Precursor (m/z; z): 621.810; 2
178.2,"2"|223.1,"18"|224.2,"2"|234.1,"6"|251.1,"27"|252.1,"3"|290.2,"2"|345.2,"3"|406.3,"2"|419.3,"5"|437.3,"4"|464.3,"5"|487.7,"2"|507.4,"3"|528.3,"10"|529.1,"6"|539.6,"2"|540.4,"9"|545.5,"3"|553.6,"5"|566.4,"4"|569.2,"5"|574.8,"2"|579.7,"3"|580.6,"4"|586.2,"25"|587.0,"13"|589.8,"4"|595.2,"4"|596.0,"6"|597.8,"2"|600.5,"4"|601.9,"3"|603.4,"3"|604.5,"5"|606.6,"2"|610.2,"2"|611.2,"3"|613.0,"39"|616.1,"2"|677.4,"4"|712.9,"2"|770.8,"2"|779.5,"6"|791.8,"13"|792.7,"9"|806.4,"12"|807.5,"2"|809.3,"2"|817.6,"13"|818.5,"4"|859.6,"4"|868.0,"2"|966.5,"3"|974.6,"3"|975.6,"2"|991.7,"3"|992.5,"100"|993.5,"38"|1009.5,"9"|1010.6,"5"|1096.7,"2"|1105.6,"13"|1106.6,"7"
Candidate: HIWENVTESK (almost certain)
Modifications: none; Intensity explained: 60%; Cleavages seen: 7 of 9; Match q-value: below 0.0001; Order not fixed by the main ion series: N5-V6, T7-E8
Labelled peaks: 223.1 a2 | 234.1 y2 | 251.1 b2 | 345.2 y3-H2O | 419.3 b3-H2O | 437.3 b3 | 464.3 y4 | 566.4 b4 | 613.0 p-H2O++ | 677.4 y6 | 779.5 b6 | 806.4 y7 | 807.5 y7 iso1 | 974.6 y8-H2O | 992.5 y8 | 993.5 y8 iso1 | 1009.5 b8 | 1010.6 b8 iso1 | 1096.7 b9 | 1105.6 y9 | 1106.6 y9 iso1

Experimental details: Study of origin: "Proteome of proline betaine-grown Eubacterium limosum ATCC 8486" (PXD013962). The material is from Eubacterium limosum. Recorded for this sample: strain: ATCC 8486; material: cells; medium: defined medium with 50 mM proline betaine; treatment: growth substrate proline betaine. Proteins were subjected to digestion with trypsin. Measurements were performed with Orbitrap Fusion as the instrument. Fragment m/z values are accurate only to about 0.5.